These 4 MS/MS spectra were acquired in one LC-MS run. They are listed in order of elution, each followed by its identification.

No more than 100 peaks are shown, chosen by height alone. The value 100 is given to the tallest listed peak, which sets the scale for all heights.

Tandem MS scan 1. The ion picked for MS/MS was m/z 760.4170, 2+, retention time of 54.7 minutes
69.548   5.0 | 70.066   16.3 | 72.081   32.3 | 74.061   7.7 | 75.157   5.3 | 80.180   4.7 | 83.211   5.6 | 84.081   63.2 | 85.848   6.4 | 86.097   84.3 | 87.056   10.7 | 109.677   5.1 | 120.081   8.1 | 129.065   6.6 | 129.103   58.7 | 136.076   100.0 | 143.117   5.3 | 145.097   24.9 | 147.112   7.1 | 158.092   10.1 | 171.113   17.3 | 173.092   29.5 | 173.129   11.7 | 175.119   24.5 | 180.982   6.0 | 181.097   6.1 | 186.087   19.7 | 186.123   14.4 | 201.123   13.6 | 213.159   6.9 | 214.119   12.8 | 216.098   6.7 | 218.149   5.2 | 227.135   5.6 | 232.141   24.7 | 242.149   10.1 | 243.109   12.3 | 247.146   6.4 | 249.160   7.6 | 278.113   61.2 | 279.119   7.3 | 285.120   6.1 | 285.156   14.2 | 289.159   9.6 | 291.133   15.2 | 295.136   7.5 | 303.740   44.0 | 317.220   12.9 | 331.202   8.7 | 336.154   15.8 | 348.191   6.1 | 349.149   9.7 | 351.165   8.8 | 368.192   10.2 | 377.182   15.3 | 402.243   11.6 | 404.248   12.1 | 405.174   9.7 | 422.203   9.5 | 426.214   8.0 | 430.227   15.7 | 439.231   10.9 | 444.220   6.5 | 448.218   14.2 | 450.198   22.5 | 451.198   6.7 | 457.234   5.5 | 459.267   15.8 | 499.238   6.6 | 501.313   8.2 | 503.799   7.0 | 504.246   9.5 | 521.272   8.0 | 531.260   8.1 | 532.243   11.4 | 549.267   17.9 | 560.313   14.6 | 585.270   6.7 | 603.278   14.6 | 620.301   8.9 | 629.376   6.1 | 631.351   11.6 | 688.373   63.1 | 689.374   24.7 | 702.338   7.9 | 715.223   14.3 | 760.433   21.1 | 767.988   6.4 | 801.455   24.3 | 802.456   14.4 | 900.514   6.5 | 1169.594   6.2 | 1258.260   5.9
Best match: TAYNVAVLGATGAVGR (0.99)
Theoretical neutral mass: 1518.8154 Da | Source protein: Aspartate-semialdehyde dehydrogenase (asd, A0A3F3GXW5)
Ion assignments:
72.081 → immonium V
74.061 → a1
86.097 → immonium L/I
87.056 → immonium N
129.065 → int(GA)
136.076 → immonium Y
143.117 → int(VA-28)
145.097 → a2
158.092 → y1-17
171.113 → int(VA)
173.092 → b2
175.119 → y1
186.123 → int(NV-28)
213.159 → int(VL)
214.119 → int(NV)
232.141 → y2
242.149 → int(LGA)
278.113 → int(YN)
279.119 → int(YN) isotope
285.156 → int(NVA)
331.202 → y3
336.154 → b3
349.149 → int(AYN)
377.182 → int(YNV)
402.243 → y4
422.203 → a4
448.218 → int(AYNV)
450.198 → b4
451.198 → b4 isotope
459.267 → y5
521.272 → a5
531.260 → b5-18
532.243 → b5-17
549.267 → b5
560.313 → y6
603.278 → b6-17
620.301 → b6
631.351 → y7
688.373 → y8
689.374 → y8 isotope
702.338 → b7-17
801.455 → y9
802.456 → y9 isotope
900.514 → y10

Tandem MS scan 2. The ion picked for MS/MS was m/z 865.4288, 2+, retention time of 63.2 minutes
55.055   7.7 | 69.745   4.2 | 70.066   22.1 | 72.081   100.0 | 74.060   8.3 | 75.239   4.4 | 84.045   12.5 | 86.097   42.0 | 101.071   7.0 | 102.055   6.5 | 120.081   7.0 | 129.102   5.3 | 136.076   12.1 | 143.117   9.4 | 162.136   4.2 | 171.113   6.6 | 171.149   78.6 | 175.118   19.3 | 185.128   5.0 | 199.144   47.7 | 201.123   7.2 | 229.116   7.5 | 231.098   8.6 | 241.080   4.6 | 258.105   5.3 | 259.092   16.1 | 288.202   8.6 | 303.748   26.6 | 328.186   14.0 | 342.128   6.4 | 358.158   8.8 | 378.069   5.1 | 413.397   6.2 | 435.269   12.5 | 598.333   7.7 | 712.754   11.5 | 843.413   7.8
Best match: VVEETTDINMYFIR (0.99)
Theoretical neutral mass: 1728.8393 Da | Source protein: UTP--glucose-1-phosphate uridylyltransferase (galU, A0A3F3H6T5)
Ion assignments:
72.081 → immonium V
74.060 → immonium T
84.045 → immonium E-18
86.097 → immonium L/I
102.055 → immonium E
120.081 → immonium F
136.076 → immonium Y
171.149 → a2
175.118 → y1
199.144 → b2
201.123 → int(VE-28)
229.116 → int(VE)
231.098 → int(ET)
241.080 → int(EE-18)
259.092 → int(EE)
288.202 → y2
328.186 → b3
358.158 → int(VEE)
435.269 → y3
598.333 → y4
843.413 → y6

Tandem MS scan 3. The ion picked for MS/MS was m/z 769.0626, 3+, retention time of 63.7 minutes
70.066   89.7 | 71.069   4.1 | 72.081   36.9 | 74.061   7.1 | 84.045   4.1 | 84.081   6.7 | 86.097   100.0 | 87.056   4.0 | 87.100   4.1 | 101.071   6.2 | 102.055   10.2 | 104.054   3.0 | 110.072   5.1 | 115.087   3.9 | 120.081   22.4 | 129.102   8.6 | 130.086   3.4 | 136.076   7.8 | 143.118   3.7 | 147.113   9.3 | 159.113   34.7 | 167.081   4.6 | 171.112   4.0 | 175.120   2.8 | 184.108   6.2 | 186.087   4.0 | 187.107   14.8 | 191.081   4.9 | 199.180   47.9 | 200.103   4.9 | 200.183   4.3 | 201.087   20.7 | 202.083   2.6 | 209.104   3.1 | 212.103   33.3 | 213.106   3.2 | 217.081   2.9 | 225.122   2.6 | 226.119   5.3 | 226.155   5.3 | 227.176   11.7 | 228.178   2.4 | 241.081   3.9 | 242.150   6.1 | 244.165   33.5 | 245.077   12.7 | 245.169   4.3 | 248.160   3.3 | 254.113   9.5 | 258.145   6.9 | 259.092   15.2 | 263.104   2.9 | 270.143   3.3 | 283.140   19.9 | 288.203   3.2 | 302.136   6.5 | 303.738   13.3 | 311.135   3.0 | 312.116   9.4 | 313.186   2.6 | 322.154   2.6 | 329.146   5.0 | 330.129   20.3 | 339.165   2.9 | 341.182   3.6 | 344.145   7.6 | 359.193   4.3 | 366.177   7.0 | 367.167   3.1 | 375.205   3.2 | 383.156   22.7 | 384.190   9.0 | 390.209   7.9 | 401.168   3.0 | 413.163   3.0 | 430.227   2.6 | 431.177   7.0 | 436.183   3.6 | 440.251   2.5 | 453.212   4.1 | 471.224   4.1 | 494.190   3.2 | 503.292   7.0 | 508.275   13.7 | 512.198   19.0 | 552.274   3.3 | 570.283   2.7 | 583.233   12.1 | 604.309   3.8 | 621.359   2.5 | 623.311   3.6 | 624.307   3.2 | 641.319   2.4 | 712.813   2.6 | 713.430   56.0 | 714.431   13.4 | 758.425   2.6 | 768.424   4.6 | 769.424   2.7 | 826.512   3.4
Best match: SVDEVLQQSDFVTVHIPYTK (0.90)
Theoretical neutral mass: 2304.1638 Da
Ion assignments:
70.066 → immonium P
71.069 → immonium P isotope
72.081 → immonium V
74.061 → y1^2+
84.045 → immonium E-18
84.081 → immonium K-17
86.097 → immonium L/I
87.100 → immonium L/I isotope
101.071 → immonium Q
102.055 → immonium E
110.072 → immonium H
120.081 → immonium F
129.102 → y1-18
130.086 → y1-17
136.076 → immonium Y
147.113 → y1
159.113 → a2
187.107 → b2
248.160 → y2
302.136 → b3
344.145 → int(VDE)
413.163 → b4-18
431.177 → b4
508.275 → y4
621.359 → y5
758.425 → y6

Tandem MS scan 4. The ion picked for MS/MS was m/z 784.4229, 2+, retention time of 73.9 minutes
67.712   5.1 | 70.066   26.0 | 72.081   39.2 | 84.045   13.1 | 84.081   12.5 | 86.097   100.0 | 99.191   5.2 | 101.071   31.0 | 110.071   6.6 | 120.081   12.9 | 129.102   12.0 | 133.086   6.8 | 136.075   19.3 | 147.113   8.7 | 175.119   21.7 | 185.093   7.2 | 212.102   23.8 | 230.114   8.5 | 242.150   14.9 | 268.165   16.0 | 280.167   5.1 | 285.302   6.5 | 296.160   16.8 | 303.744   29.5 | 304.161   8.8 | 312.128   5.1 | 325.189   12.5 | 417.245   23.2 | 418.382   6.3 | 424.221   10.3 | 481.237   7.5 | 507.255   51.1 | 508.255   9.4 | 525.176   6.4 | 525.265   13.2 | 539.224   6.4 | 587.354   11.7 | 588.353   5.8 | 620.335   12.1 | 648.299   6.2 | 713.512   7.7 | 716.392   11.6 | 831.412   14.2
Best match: (pyro)-QAIQTLVDEGILER (0.99)
Theoretical neutral mass: 1566.8253 Da | Source protein: GntR family (MngR) (FTRO_0060680, A0A3F3H4G2)
Ion assignments:
72.081 → immonium V
84.045 → a1
86.097 → immonium L/I
101.071 → immonium Q
175.119 → y1
212.102 → int(QT-18)
230.114 → int(QT)
242.150 → int(IQ)
268.165 → a3
296.160 → b3
304.161 → y2
417.245 → y3
424.221 → b4
507.255 → b5-18
508.255 → b5-18 isotope
525.265 → b5
587.354 → y5
588.353 → y5 isotope
620.335 → b6-18
716.392 → y6
831.412 → y7

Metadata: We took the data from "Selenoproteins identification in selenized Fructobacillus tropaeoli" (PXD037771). The sample was obtained from Fructobacillus tropaeoli. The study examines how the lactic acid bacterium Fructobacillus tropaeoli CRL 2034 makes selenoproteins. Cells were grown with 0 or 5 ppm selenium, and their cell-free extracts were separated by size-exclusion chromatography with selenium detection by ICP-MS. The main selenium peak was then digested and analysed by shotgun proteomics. Sample details: strain: CRL 2034; material: cell-free extract; medium: MRSf; time: 24 h growth; extract: size-exclusion chromatography selenium peak fraction, trypsin digest. For digestion, trypsin was used. Instrument: Q Exactive HF, HCD.